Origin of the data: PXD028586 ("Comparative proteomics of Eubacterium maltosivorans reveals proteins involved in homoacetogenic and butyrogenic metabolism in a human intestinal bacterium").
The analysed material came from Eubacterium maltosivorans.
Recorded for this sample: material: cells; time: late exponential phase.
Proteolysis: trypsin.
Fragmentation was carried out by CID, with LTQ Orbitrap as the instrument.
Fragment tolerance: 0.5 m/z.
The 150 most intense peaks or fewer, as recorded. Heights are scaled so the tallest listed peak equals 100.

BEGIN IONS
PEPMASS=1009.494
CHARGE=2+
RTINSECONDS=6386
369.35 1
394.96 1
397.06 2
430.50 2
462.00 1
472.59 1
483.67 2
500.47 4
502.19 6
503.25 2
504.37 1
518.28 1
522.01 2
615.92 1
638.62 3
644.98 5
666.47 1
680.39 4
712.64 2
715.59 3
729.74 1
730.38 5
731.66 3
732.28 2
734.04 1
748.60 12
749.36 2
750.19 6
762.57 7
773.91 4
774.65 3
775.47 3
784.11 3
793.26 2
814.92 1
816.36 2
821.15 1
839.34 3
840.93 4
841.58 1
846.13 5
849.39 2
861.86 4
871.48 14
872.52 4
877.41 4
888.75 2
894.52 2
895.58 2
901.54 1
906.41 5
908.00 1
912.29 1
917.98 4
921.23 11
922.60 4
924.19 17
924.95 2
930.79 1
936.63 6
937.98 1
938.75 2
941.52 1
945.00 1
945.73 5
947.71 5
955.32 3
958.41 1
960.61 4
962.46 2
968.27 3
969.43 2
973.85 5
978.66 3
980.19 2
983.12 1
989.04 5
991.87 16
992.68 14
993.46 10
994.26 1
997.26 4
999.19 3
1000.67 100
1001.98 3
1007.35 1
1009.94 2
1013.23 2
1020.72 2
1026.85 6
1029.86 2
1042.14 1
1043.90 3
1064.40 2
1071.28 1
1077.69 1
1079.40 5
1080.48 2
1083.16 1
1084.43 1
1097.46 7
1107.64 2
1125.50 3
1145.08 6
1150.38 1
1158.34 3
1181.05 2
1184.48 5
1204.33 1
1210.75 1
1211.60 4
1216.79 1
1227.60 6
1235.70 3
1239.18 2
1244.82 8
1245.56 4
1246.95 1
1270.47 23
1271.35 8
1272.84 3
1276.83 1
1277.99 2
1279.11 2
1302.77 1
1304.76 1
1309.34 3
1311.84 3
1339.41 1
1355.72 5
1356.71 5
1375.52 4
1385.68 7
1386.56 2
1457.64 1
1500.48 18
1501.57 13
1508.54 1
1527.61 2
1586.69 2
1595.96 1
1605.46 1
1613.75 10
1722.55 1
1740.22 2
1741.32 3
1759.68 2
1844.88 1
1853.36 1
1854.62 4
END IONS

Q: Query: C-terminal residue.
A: Lysine, written K.

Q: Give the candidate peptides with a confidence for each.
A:
1. EFKLDDYDAFETGQVIK (secure, 99%)

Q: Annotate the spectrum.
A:
  730.38 b6-18
  748.60 b6
  871.48 y15^2
  894.52 b7-17
  895.58 b7-17 isotope
  921.23 y8
  1000.67 p-18^2
  1079.40 b9-18
  1097.46 b9
  1107.64 y10
  1227.60 b10-17
  1244.82 b10
  1270.47 y11
  1271.35 y11 isotope
  1355.72 b11-18
  1356.71 b11-17
  1385.68 y12
  1386.56 y12 isotope
  1500.48 y13
  1501.57 y13 isotope
  1613.75 y14

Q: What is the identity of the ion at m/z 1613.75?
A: m/z 1613.75 = y14; the last 14 residues (LDDYDAFETGQVIK), charge 1+.

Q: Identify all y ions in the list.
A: y8, y10, y11, y12, y13, y14 and y15.

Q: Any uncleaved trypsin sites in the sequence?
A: Missed cleavage count: 1; located after K3.

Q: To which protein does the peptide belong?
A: Large ribosomal subunit protein uL3 (rplC, A0A4P9C888), residues 82 to 98.